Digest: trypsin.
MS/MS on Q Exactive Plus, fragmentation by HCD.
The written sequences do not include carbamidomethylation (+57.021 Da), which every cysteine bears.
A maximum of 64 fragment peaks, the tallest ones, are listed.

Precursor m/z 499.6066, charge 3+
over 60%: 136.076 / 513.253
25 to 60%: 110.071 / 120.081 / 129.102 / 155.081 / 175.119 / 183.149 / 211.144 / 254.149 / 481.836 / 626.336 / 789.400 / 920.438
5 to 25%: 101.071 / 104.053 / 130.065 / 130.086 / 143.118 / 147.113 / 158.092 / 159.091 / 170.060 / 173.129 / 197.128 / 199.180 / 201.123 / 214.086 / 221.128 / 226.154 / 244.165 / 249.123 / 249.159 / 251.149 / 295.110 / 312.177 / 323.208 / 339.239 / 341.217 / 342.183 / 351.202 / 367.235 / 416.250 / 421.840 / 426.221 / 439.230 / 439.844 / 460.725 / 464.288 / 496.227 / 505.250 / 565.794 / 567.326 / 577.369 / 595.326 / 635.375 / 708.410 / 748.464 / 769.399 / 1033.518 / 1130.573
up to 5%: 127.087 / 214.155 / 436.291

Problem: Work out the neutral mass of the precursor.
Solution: 1495.798 Da = 3 × (m/z − 1.00728).

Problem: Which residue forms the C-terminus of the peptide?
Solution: Arginine, symbol R.

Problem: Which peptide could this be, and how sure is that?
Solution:
1) IPGVPIMYISNHR (prob. 99%)

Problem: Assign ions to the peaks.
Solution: y1 +R at 175.119, y2 +H at 312.177, y3 +N at 426.221, y4 +S at 513.253, y5 +I at 626.336, y6 +Y at 789.400, y7 +M at 920.438, y7^2+ at 460.725, y8 +I at 1033.518, y9 +P at 1130.573, y9^2+ at 565.794, b2 +IP at 211.144, b4 +GV at 367.235, b5 +P at 464.288, b6 +I at 577.369, b7 +M at 708.410, y1-NH3 at 158.092, y4-NH3 at 496.227, a2 at 183.149, a4 at 339.239, a5 at 436.291, int(PG-CO) at 127.087, int(PG) at 155.081, int(IS-CO) at 173.129, int(VP) at 197.128, int(IS) at 201.123, int(PGV) at 254.149, int(MY) at 295.110, int(PIM) at 342.183, int(PGVP) at 351.202, int(PIMY) at 505.250, int(PGVPIM) at 595.326, imm M at 104.053, imm H at 110.071, imm Y at 136.076

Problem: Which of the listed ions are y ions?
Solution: y1, y2, y3, y4, y5, y6, y7, y8 and y9.